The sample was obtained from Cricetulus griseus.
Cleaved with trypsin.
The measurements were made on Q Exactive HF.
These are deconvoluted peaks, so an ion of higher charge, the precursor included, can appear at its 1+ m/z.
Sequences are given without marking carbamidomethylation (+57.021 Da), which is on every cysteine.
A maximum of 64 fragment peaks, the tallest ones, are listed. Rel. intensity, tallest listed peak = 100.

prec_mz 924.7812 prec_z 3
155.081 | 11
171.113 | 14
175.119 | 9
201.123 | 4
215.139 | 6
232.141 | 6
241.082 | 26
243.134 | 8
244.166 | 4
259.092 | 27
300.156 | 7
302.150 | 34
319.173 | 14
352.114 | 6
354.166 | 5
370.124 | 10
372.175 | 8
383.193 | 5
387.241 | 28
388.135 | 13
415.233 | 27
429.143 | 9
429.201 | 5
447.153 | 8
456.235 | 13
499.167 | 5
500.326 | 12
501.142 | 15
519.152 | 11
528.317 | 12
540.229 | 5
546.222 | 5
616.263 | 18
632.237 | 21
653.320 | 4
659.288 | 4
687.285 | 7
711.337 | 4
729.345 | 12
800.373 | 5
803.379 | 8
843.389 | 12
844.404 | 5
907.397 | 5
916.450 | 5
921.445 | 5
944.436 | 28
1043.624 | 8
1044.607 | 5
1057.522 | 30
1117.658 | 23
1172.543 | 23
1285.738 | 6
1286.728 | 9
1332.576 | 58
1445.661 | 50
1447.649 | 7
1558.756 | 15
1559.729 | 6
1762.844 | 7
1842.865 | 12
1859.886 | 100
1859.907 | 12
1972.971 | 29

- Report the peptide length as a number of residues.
  Peptide length = 24 residues.

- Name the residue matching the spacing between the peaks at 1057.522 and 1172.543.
  Measured gap 115.021 versus residue mass 115.027: a match to aspartate (D).

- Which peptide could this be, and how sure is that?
  1. GIEEEEILPGFILCDLTNLCHSGR [0.99]

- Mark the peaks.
  155.081 int. PG, 171.113 b2, 175.119 y1, 215.139 int. LT, 232.141 y2, 241.082 int. EE-H2O, 243.134 int. IE, 259.092 int. EE, 300.156 b3, 302.150 y3-NH3, 319.173 y3, 354.166 int. IEE-H2O, 370.124 int. EEE-H2O, 372.175 int. IEE, 388.135 int. EEE, 415.233 int. LPGF, 429.201 b4, 456.235 y4, 528.317 int. PGFIL, 540.229 b5-H2O, 616.263 y5, 659.288 a6, 687.285 b6, 711.337 y6-H2O, 729.345 y6, 800.373 b7, 843.389 y7, 844.404 y14-H2O++, 921.445 y16-H2O++, 944.436 y8, 1057.522 y9, 1172.543 y10, 1332.576 y11, 1445.661 y12, 1558.756 y13, 1762.844 y15, 1842.865 y16-NH3, 1859.886 y16, 1972.971 y17

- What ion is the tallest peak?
  m/z 1859.886 = y16; the last 16 residues (PGFILCDLTNLCHSGR), charge 1+.

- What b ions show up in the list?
  b2, b3, b4, b6 and b7.